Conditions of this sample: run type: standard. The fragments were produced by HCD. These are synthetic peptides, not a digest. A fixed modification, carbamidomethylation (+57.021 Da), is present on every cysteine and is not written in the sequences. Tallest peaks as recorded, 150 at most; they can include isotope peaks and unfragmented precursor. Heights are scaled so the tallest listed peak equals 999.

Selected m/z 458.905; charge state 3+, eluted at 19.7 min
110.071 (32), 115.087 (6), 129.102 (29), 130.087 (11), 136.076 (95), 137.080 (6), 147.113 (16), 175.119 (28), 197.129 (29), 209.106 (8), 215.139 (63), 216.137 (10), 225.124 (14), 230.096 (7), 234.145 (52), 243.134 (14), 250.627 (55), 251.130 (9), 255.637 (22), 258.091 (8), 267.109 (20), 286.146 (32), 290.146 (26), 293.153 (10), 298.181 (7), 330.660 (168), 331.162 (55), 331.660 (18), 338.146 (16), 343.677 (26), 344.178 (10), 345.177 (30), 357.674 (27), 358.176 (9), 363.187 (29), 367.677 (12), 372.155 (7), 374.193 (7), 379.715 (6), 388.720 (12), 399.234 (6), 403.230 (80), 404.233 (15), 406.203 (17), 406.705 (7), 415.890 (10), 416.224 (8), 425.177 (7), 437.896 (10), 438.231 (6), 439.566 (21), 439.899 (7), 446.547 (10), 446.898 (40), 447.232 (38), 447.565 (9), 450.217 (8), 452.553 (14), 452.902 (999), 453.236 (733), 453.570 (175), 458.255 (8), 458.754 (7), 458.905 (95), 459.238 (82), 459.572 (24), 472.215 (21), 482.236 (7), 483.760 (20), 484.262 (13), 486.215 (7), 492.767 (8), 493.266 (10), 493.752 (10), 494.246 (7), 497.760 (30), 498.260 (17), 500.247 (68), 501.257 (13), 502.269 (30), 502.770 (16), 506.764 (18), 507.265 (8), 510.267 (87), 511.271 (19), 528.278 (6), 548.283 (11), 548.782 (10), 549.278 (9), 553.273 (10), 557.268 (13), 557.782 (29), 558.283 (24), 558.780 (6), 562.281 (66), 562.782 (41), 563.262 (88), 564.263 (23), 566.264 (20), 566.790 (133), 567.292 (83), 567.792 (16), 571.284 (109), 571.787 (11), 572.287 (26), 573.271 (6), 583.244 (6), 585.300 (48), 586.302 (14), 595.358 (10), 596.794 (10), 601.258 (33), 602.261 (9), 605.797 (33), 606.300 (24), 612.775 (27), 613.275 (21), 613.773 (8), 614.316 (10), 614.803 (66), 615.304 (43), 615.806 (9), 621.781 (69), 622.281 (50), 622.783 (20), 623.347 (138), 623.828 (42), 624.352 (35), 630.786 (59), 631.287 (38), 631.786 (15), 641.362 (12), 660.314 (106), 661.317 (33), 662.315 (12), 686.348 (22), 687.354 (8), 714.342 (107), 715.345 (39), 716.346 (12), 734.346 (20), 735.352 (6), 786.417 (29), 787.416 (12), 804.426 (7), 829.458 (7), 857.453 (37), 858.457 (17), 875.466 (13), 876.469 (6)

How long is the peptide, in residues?
11 residues in total.

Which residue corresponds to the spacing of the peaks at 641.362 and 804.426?
The gap comes to 163.064. The residue that fits is tyrosine (Y), residue mass 163.063.

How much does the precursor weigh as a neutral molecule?
1373.693 Da = 3 × (m/z − 1.00728).

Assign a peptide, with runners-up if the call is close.
1) ELERLYAHESK 99%

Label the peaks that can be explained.
precursor-H2O+++ = 452.90, precursor-H2O+++ isotope = 453.24, precursor-H2O+++ 2nd isotope = 453.57, b_5-H2O = 623.35, y_9++ = 566.79, y_5 = 571.28, precursor+++ = 458.91, Y immonium = 136.08, b_4-H2O = 510.27, y_9++ isotope = 567.29, precursor+++ isotope = 459.24, y_4 = 500.25, b_10++ = 614.80, b_9-H2O++ = 562.28, a_2 = 215.14, y_4++ = 250.63, y_2 = 234.15, b_10++ isotope = 615.30, b_9-H2O++ isotope = 562.78, b_7-H2O = 857.45, b_5-H2O isotope = 624.35, b_10-H2O++ = 605.80, y_5++ = 286.15, H immonium = 110.07, b_8-H2O++ = 497.76, y_3-H2O = 345.18, y_8++ = 502.27, y_9-H2O++ = 557.78, b_6-H2O = 786.42, y_1-H2O = 129.10, y_3 = 363.19, y_5 isotope = 572.29, y_9-H2O++ isotope = 558.28, b_10-H2O++ isotope = 606.30, precursor+++ 2nd isotope = 459.57, b_4-H2O++ = 255.64, HE internal = 267.11, y_6 = 734.35, b_4-H2O isotope = 511.27, b_8++ = 506.76, b_8-H2O++ isotope = 498.26, b_7-H2O isotope = 858.46, y_9++ 2nd isotope = 567.79, AHE internal = 338.15, y_8++ isotope = 502.77, y_1 = 147.11, b_2 = 243.13, b_2-H2O = 225.12, b_7 = 875.47, b_5 = 641.36, b_6-H2O isotope = 787.42, y_6++ = 367.68, y_1-NH3 = 130.09, y_8-NH3++ = 493.75, y_10+++ = 415.89, y_8-H2O++ = 493.27, y_5-H2O = 553.27, y_2-H2O = 216.14, b_10++ 2nd isotope = 615.81, y_4++ isotope = 251.13, y_10+++ isotope = 416.22, b_8++ isotope = 507.27, y_4-H2O = 482.24, b_6 = 804.43, AHES internal = 425.18, y_9-H2O++ 2nd isotope = 558.78, b_4 = 528.28, y_6 isotope = 735.35, Y immonium isotope = 137.08, b_7 isotope = 876.47
Looks chimeric with: IERGEEPCLDR/3 at m/z 458.55, with y_1 = 175.12, y_2 = 290.15, b_3 = 399.23, y_3 = 403.23, y_4 = 563.26, b_5 = 585.30, y_5 = 660.31, b_6 = 714.34